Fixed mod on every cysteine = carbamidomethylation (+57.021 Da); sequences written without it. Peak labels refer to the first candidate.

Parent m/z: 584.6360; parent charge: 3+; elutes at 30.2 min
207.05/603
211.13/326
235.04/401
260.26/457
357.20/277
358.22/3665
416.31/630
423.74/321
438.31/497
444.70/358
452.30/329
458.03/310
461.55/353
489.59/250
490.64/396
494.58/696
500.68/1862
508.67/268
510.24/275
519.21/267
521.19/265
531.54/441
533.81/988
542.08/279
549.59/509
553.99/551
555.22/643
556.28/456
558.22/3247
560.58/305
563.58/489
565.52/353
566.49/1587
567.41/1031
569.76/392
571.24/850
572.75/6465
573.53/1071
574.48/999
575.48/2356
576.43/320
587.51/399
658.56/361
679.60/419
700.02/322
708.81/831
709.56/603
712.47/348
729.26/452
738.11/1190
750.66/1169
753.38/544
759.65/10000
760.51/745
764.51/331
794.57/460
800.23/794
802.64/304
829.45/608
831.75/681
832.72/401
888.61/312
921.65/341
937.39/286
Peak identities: 260.26 is y2 +LK, 888.61 is y8, 444.70 is y8(2+), 708.81 is y13(2+), 759.65 is y14(2+) +T, 235.04 is b2 +AY, 571.24 is y11-18(2+), 750.66 is y14-18(2+), 738.11 is b14-18(2+), 500.68 is b10-18(2+) or y14-18(3+)
Shortlist: {"AYTTRVGDGPFPTELK": "99%"}
Formula: C79H122N20O25 | Theoretical neutral mass: 1750.8890 Da | Error: -1.6 ppm | Intensity explained: 30% | Bonds covered: 4 of 15 | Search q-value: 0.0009 | Taxon: Bacillus subtilis | Measured neutral mass: 1750.886 Da | Order taken from the database: A1-Y2, T4-D8, G9-E14, L15-K16

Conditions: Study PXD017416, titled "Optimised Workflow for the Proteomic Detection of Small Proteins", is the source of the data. The sample is from Bacillus subtilis subsp. subtilis str. 168. Conditions of this sample: strain: 168 trp+; material: cells (intracellular proteins); extract: Lys-C digest; method: LTQ Orbitrap Elite, CID. Fragmented using CID. Fragment m/z values are accurate only to about 0.5.